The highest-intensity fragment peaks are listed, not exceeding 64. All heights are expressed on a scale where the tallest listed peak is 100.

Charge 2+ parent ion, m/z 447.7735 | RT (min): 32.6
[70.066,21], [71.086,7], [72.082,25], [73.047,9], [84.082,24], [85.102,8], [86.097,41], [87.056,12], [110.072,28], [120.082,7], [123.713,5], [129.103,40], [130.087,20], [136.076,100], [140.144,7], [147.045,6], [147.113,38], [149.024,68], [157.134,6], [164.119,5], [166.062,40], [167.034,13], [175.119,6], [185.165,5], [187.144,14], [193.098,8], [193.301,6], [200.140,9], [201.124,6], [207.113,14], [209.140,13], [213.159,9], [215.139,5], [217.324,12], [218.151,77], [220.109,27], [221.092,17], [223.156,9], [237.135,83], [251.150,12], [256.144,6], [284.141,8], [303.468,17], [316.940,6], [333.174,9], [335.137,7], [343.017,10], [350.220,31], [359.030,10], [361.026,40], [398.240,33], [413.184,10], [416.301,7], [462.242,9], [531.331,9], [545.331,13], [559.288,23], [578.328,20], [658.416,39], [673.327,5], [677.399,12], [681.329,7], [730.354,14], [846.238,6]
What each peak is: 147.113 y(1) +K | 218.151 y(2) +A | 333.174 y(3) +D | 545.331 y(5) +VL | 658.416 y(6) +L | 398.240 y(7)^2 +H | 237.135 b(2) +VH | 350.220 b(3) +L | 677.399 b(6) +VLD | 129.103 y(1)-H2O | 130.087 y(1)-NH3 | 200.140 y(2)-H2O | 201.124 y(2)-NH3 | 209.140 a(2) | 72.082 immonium V | 84.082 immonium K-NH3 | 86.097 immonium L/I | 110.072 immonium H
Matches:
- VHLVLDAK [99%]
Mods: none; Precursor error: -1.1 ppm; Share of listed intensity explained: 45%; Bonds covered: 6 of 7; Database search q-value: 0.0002; Order taken from the database: V4-L5

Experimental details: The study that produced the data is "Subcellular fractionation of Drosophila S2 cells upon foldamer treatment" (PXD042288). Biological source: Drosophila melanogaster. The sample: material: cultured cells; medium: Schneider's Drosophila medium; time: 48 h. Proteins were digested with trypsin. Which instrument and fragmentation? Q Exactive HF and HCD.